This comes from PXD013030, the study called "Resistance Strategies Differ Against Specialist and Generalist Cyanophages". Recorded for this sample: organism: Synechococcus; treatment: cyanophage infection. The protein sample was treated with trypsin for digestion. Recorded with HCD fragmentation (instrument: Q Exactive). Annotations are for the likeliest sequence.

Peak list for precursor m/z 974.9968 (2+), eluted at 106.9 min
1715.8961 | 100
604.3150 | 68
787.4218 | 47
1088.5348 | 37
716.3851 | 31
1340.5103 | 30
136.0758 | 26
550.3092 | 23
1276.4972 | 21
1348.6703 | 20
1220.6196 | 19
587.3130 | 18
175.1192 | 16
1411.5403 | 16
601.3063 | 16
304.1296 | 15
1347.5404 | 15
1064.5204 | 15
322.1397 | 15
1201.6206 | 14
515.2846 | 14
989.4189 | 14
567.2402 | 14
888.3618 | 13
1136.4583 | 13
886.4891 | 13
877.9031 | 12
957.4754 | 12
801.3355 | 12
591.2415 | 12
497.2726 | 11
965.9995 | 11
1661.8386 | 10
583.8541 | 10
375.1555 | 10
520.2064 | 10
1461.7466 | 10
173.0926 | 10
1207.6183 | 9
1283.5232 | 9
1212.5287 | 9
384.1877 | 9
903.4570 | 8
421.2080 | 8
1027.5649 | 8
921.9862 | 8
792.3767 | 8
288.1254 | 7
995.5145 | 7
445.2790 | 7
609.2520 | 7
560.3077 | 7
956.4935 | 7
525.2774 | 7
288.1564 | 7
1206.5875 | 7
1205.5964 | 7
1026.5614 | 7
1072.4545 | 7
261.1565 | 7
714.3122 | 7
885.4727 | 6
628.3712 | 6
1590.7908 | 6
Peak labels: y1 175.1192, b2 288.1564, y6-NH3 587.3130, b8 885.4727, precursor-H2O++ 965.9995, y10 1064.5204, y12 1220.6196, y13 1348.6703, y14 1461.7466, y15 1590.7908, y16 1661.8386
Peptide call: TK[+58.0055]AEIQGVTEETTTGVAR
How sure: 40%